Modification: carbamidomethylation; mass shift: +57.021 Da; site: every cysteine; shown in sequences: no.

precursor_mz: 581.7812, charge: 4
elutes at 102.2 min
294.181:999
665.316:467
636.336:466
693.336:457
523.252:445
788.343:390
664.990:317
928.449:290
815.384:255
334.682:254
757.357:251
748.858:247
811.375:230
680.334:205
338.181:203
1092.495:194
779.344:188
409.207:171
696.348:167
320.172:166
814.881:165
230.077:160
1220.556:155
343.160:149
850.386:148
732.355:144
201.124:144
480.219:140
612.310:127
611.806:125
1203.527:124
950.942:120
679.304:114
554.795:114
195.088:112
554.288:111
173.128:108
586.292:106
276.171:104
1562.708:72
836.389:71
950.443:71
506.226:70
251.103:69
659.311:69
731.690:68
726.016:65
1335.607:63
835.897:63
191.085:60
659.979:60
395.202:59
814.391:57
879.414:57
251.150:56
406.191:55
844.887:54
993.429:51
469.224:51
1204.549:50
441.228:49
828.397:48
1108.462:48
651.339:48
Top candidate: MSLHGGIDQYDRDSIINDFK
Assignment confidence: secure
Theoretical neutral mass: 2323.0903 Da; Error: +2.3 ppm; Share of listed intensity explained: 66%; Bonds covered: 13 of 19; Taxon: Homo sapiens; Precursor neutral mass: 2323.096 Da
Peak annotations: 294.181 y2, 636.336 y5, 693.336 y11++, 523.252 y4, 788.343 b14++, 664.990 y17+++, 928.449 y16++, 815.384 y13++ isotope, 748.858 y12-NH3++, 811.375 b8, 338.181 internal-SLH, 779.344 b14-H2O++, 409.207 y3, 696.348 b7, 320.172 internal-SLH-H2O, 814.881 y13++, 230.077 internal-ND, 343.160 internal-IND, 201.124 internal-SL, 612.310 y10++ isotope, 611.806 y10++, 195.088 internal-HG, 554.288 y9++, 173.128 internal-SL-CO, 276.171 y2-H2O, 506.226 y4-NH3, 731.690 y19+++, 191.085 a2, 395.202 internal-SLHG, 251.150 internal-LH, 406.191 b8++, 844.887 b15++, 469.224 b4, 441.228 a4

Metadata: Species: Homo sapiens. Experimental condition: strain: LoVo. The method of fragmentation was HCD.